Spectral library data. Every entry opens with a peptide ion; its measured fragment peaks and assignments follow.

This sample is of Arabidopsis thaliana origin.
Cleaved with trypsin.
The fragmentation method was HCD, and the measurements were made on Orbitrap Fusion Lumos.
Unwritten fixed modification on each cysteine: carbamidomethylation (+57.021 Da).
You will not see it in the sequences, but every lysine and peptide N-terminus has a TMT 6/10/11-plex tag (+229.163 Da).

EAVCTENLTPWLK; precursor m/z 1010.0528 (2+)
772.492 : 100 = y4 | 230.170 : 98 = cleaved tag | 376.276 : 52 = y1 | 430.251 : 45 = b2 | 1033.480 : 43 = b7 | 650.350 : 41
672.332 : 38 | 1369.678 : 37 | 1146.564 : 33 = b8 | 529.319 : 32 = b3 | 359.213 : 30 = b1 | 689.349 : 28 = b4
1247.612 : 28 = b9 | 489.361 : 26 = y2 | 1363.598 : 25 | 178.306 : 22 | 471.313 : 22 | 919.439 : 21 = b6
674.357 : 19 | 873.539 : 18 = y5 | 400.276 : 18 | 329.239 : 15 | 458.282 : 15 | 178.316 : 14
1001.020 : 14 | 1861.915 : 13 | 175.119 : 13 | 781.379 : 13 | 696.338 : 12 | 790.397 : 11 = b5
301.244 : 11 | 1203.590 : 11 | 1272.660 : 11 | 331.218 : 11 = a1 | 1345.668 : 10 | 831.386 : 10
988.019 : 10 | 657.392 : 10 | 912.406 : 9 | 501.325 : 8 = a3 | 248.181 : 8 | 402.255 : 8 = a2
900.521 : 8 | 284.139 : 8 = internal-PW | 1118.568 : 7 = a8 | 787.354 : 7 | 1297.693 : 7 | 1347.697 : 7
1691.747 : 7 | 1490.779 : 7 = y10 | 188.160 : 7 | 986.627 : 7 = y6 | 1229.594 : 7 = b9-H2O | 741.353 : 6
343.255 : 6 | 598.340 : 6 | 499.342 : 6 | 629.398 : 6 | 428.309 : 6 | 1957.683 : 6
787.441 : 6 | 1860.940 : 6 | 173.150 : 6 | 159.092 : 6 = imm(W)
Probability correct: 99%

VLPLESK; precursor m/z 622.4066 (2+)
802.488 : 100 = y5 | 329.239 : 72 = b1 | 442.324 : 59 = b2 | 230.170 : 53 = cleaved tag | 1086.677 : 43 | 915.573 : 38 = y6
301.244 : 28 = a1 | 463.309 : 21 = y2 | 376.276 : 16 = y1 | 592.351 : 15 = y3 | 1085.677 : 15 | 504.335 : 11
741.472 : 11 | 414.328 : 9 = a2 | 1014.642 : 8 | 781.503 : 8 = b5 | 705.436 : 7 = y4 | 424.251 : 7
400.277 : 6 | 178.315 : 5 | 613.401 : 5 = precursor-H2O++ | 136.076 : 5 | 248.181 : 5 | 477.324 : 5
178.305 : 5 | 652.461 : 5 = b4 | 513.361 : 4 | 401.748 : 4 = y5++ | 328.255 : 4 | 801.486 : 4
645.363 : 4 | 176.160 : 4 | 619.361 : 4 | 732.446 : 4 | 458.291 : 4 = y6++ | 845.529 : 3
887.547 : 3 | 886.548 : 3 | 1069.658 : 3 | 868.534 : 3 = b6 | 784.478 : 3 = y5-H2O | 173.150 : 3
444.267 : 3 | 175.156 : 3 | 587.314 : 3 | 211.144 : 3 = internal-LP | 441.322 : 3 | 626.446 : 2
539.374 : 2 = b3 | 1068.656 : 2 | 753.508 : 2 = a5 | 590.410 : 2 | 670.361 : 2 | 398.334 : 2
644.361 : 2 | 188.159 : 2 | 183.150 : 2 = internal-LP-CO | 408.719 : 2 | 624.467 : 2 = a4 | 928.458 : 2
396.256 : 2 | 760.469 : 2 | 456.227 : 2 | 328.236 : 2
Probability correct: 99%

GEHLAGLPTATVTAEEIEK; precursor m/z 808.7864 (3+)
907.522 : 100 = b7 | 495.273 : 72 | 445.739 : 67 | 397.723 : 66 = b6++ | 1229.636 : 61 | 551.816 : 61
630.353 : 55 = b11-H2O++ | 1048.574 : 49 = y7 | 505.320 : 46 = y2 | 376.277 : 43 = y1 | 1228.634 : 42 | 794.437 : 40 = b6
178.310 : 37 | 753.411 : 34 | 947.527 : 33 = y6 | 876.489 : 32 = y5 | 742.909 : 32 | 618.404 : 30 = y3
616.353 : 30 | 454.265 : 28 = b7++ | 747.447 : 28 = y4 | 230.171 : 28 = cleaved tag | 353.183 : 27 | 763.387 : 26
879.527 : 26 = a7 | 553.298 : 24 = b3 | 737.415 : 23 = b5 | 664.319 : 23 | 440.267 : 23 | 211.034 : 23
608.359 : 22 | 110.071 : 19 = imm(H) | 891.449 : 19 | 730.410 : 18 | 672.879 : 17 | 544.311 : 17 = b9-H2O++
660.370 : 15 = y10++ | 588.834 : 15 = b10++ | 481.276 : 14 | 666.380 : 14 = b4 | 639.359 : 13 = b11++ | 787.757 : 13
431.742 : 12 | 1132.586 : 12 | 579.829 : 11 = b10-H2O++ | 333.693 : 10 = b4++ | 890.470 : 10 | 1147.646 : 10 = y8
277.151 : 9 = b3++ | 252.134 : 9 | 181.097 : 8 = internal-PT-H2O | 175.119 : 8 | 343.255 : 8 | 369.212 : 8 = b5++
989.538 : 8 | 984.516 : 7 | 1517.828 : 7 = y12 | 470.241 : 7 | 1248.687 : 7 = y9 | 371.193 : 7 = internal-PTAT
199.108 : 7 = internal-PT | 745.379 : 7 | 486.267 : 7 | 436.734 : 7
Probability correct: 99%

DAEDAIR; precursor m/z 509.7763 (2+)
660.305 : 100 = b4 | 175.119 : 68 = y1 | 731.342 : 57 = b5 | 359.241 : 53 = y3 | 861.423 : 49 | 458.282 : 42
459.774 : 42 | 860.425 : 34 | 674.348 : 34 = y6 | 230.170 : 28 = cleaved tag | 863.428 : 26 | 561.282 : 15
545.277 : 15 = b3 | 345.198 : 14 = b1 | 844.421 : 12 = b6 | 158.093 : 12 = y1-NH3 | 544.256 : 12 | 761.417 : 11
178.313 : 11 | 612.356 : 10 | 474.268 : 10 = y4 | 743.397 : 9 | 789.382 : 8 | 760.414 : 8
500.773 : 8 = precursor-H2O++ | 416.235 : 7 = b2 | 259.141 : 6 | 271.177 : 6 = y2-NH3 | 703.348 : 5 = a5 | 843.400 : 5
116.071 : 5 | 816.434 : 5 = a6 | 248.181 : 5 | 517.282 : 5 = a3 | 846.405 : 4 | 155.082 : 4
588.320 : 4 | 430.288 : 4 | 863.523 : 4 | 433.298 : 4 | 487.770 : 4 | 157.134 : 4
286.122 : 4 | 376.277 : 4 | 112.087 : 4 = imm(R-NH3) | 659.304 : 4 | 860.518 : 4 | 273.213 : 4
501.250 : 3 | 763.426 : 3 | 115.087 : 3 | 156.113 : 3 | 715.402 : 3 | 586.338 : 3
188.160 : 3 | 288.204 : 3 = y2 | 316.114 : 3 = internal-AED | 369.161 : 3 | 847.397 : 3 | 603.309 : 3 = y5
342.214 : 3 = y3-NH3 | 450.772 : 2 | 390.181 : 2 | 457.242 : 2 = y4-NH3
Probability correct: 90%

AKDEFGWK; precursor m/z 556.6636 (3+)
756.429 : 100 | 755.929 : 90 | 387.250 : 41 = b3++ | 755.428 : 40 | 543.371 : 27 | 230.170 : 24 = cleaved tag
178.307 : 22 | 376.276 : 19 = y1 | 451.771 : 18 = b4++ | 817.431 : 17 | 989.501 : 16 | 110.071 : 16
874.475 : 15 | 895.490 : 15 = y5 | 719.909 : 13 | 432.256 : 13 | 178.316 : 13 | 619.376 : 12 = y3
766.447 : 12 = y4 | 398.232 : 11 | 456.339 : 10 | 527.280 : 10 | 621.361 : 10 | 616.375 : 9
545.341 : 9 | 562.799 : 8 | 550.986 : 8 = precursor-NH3+++ | 1353.725 : 7 | 632.859 : 7 | 518.276 : 6
326.721 : 6 | 746.920 : 6 | 730.423 : 6 | 748.422 : 6 | 511.309 : 6 | 525.306 : 5 = b5++
553.820 : 5 = b6++ | 647.358 : 5 = b7++ 13C | 655.862 : 5 | 948.470 : 5 | 1357.738 : 5 | 461.254 : 5
525.360 : 5 | 646.856 : 4 = b7++ | 351.258 : 4 | 175.119 : 4 | 684.390 : 4 = y7++ | 550.660 : 4 = precursor-H2O+++
343.254 : 4 | 386.749 : 4 | 605.343 : 4 | 437.773 : 4 | 680.429 : 4 | 1352.727 : 4
1010.517 : 4 = y6 | 509.273 : 4 | 513.285 : 3 | 943.498 : 3 | 136.076 : 3 | 545.301 : 3 = b6-NH3++
562.357 : 3 = y2 | 426.742 : 3 | 972.480 : 3 | 754.930 : 3
Probability correct: 99%